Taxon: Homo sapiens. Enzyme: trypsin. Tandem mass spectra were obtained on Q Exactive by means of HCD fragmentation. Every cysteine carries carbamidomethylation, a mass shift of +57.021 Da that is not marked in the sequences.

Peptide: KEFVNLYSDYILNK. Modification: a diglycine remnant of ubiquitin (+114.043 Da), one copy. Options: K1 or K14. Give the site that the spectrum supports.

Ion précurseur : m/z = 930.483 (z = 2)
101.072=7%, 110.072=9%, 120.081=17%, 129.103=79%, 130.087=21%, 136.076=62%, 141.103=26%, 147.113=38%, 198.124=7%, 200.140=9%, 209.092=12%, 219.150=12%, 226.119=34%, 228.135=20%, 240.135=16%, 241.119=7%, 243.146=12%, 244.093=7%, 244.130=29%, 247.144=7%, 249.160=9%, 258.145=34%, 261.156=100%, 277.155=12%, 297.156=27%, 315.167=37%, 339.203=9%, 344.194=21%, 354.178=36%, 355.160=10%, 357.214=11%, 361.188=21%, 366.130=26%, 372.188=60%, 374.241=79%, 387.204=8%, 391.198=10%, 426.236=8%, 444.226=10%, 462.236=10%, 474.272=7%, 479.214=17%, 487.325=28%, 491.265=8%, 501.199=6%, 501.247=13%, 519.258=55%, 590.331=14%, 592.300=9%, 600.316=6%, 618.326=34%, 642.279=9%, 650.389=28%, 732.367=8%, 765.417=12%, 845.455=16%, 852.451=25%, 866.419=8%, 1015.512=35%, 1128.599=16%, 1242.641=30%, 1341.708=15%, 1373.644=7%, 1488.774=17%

On the basis of b2 at 372.188, y3 at 374.241 and b3 at 519.258, the site that fits is K1, not K14. The modification is placed on K1, which gives K(+114.04)EFVNLYSDYILNK.

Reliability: 0.99
Fragment matches: 120.081 [imm F], 129.103 [y1-H2O], 130.087 [y1-NH3], 136.076 [imm Y], 147.113 [y1], 200.140 [int(NL-CO)], 219.150 [int(FV-CO)], 228.135 [int(NL)], 243.146 [y2-H2O], 244.130 [y2-NH3], 247.144 [int(FV)], 249.160 [int(LY-CO)], 261.156 [y2], 277.155 [int(LY)], 344.194 [a2], 354.178 [b2-H2O], 355.160 [b2-NH3], 357.214 [y3-NH3], 361.188 [int(FVN)], 366.130 [int(YSD)], 372.188 [b2], 374.241 [y3], 391.198 [int(NLY)], 474.272 [int(FVNL)], 479.214 [int(LYSD)], 487.325 [y4], 491.265 [a3], 501.247 [b3-H2O], 519.258 [b3], 590.331 [a4], 600.316 [b4-H2O], 618.326 [b4], 650.389 [y5], 732.367 [b5], 765.417 [y6], 845.455 [b6], 852.451 [y7], 1015.512 [y8], 1128.599 [y9], 1242.641 [y10], 1341.708 [y11], 1373.644 [b10], 1488.774 [y12]